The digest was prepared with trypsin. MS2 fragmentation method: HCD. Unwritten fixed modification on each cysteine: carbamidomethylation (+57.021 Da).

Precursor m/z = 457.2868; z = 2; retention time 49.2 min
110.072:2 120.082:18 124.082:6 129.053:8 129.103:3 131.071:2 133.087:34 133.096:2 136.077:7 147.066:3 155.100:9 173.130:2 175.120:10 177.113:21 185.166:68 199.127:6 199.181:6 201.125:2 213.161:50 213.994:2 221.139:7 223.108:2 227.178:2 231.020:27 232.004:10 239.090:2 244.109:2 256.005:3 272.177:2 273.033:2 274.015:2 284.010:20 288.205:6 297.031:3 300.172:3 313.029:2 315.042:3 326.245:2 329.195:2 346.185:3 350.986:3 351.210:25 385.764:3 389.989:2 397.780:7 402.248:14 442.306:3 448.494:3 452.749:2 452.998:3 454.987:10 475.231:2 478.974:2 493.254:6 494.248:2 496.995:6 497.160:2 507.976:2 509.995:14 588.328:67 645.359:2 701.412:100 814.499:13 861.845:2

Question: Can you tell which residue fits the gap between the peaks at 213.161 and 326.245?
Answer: The peaks are 113.084 apart, matching leucine or isoleucine (L/I) with residue mass 113.084.

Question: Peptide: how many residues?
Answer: Peptide length = 7 residues.

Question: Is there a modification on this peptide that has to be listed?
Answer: No, none to report.

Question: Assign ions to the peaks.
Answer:
175.120,y1
288.205,y2
402.248,y3
588.328,y4
701.412,y5
351.210,y5²⁺
814.499,y6
213.161,b2
326.245,b3
185.166,a2
199.181,internal-LI-CO
227.178,internal-LI
272.177,internal-IW-CO
300.172,internal-IW

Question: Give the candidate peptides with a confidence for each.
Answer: VLIWNIR
How sure: 0.99